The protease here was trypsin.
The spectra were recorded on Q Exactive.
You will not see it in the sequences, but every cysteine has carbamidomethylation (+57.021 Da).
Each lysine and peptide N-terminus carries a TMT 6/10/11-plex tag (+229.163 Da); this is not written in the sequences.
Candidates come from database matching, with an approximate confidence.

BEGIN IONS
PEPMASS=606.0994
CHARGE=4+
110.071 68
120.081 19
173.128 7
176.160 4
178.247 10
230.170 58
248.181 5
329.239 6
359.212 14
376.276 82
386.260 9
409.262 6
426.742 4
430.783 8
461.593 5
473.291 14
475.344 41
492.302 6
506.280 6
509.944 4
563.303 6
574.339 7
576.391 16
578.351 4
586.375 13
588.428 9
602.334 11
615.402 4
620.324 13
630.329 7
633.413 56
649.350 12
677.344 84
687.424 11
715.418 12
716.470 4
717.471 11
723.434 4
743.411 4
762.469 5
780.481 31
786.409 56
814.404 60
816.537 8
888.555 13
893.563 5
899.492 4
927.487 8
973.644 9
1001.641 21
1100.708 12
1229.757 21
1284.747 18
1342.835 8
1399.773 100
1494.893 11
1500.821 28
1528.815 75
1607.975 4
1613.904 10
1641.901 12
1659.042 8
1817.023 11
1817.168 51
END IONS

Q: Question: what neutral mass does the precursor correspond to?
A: 2420.368 Da = 4 × (m/z − 1.00728).

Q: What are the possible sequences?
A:
  EFGGGHIKDELFGTVK - almost certain

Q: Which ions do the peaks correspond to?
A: y(1) = 376.276; y(2) = 475.344; y(3) = 576.391; y(4) = 633.413; y(5) = 780.481; y(6) = 893.563; y(9) = 1494.893; y(10) = 1607.975; b(1) = 359.212; b(2) = 506.280; b(3) = 563.303; b(4) = 620.324; b(5) = 677.344; b(6) = 814.404; b(7) = 927.487; b(8) = 1284.747; b(9) = 1399.773; b(10) = 1528.815; b(11) = 1641.901; y(4)-H2O = 615.402; y(5)-H2O = 762.469; a(5) = 649.350; a(6) = 786.409; a(7) = 899.492; a(10) = 1500.821; a(11) = 1613.904; internal KD = 473.291; internal IKD = 586.375; internal KDE = 602.334; internal IKDE = 715.418; internal HIKD = 723.434; imm H = 110.071; imm F = 120.081; tag ion = 230.170

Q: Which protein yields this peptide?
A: Twinfilin-2 (TWF2, Q6IBS0), residues 111 to 126.